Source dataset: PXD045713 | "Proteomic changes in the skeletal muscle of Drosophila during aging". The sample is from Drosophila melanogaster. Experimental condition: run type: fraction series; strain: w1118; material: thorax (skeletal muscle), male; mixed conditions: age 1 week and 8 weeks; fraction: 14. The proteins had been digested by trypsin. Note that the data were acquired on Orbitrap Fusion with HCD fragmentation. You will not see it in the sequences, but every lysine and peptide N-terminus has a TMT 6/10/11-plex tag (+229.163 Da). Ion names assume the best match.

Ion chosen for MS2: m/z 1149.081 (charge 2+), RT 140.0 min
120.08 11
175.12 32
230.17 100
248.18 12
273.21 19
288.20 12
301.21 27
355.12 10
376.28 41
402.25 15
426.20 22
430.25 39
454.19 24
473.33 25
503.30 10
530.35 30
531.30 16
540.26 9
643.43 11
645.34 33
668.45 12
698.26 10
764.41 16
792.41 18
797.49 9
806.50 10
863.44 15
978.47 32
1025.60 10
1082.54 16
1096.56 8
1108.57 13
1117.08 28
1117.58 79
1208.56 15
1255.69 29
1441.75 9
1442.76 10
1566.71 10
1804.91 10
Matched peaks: 175.12 y1 +R, 288.20 y2 +L, 301.21 b1 +A, 430.25 b2 +E, 531.30 b3 +T, 645.34 b4 +N, 792.41 b5 +F, 863.44 b6 +A, 978.47 b7 +D, 1208.56 b9 +TE, 668.45 y6-CH4SO, 797.49 y7-CH4SO, 1025.60 y9-CH4SO, 1255.69 y11-CH4SO, 1441.75 y13-CH4SO, 273.21 a1, 402.25 a2, 503.30 a3, 764.41 a5, 1117.08 precursor-CH4SO++, 120.08 immonium F, 230.17 whole tag, 1442.76 y13-CH4SO M+1
Putative peptide: AETNFADTEVEELIAM(ox)LR [0.99]
Formula: C96[13C]4H162N23[15N]O35S
Monoisotopic mass: 2296.1460 Da
Matched intensity: 60%
Backbone bonds with an ion: 10 of 17
Measured neutral mass: 2296.147 Da
Residues whose order the peaks leave open: T8-E9, V10-M16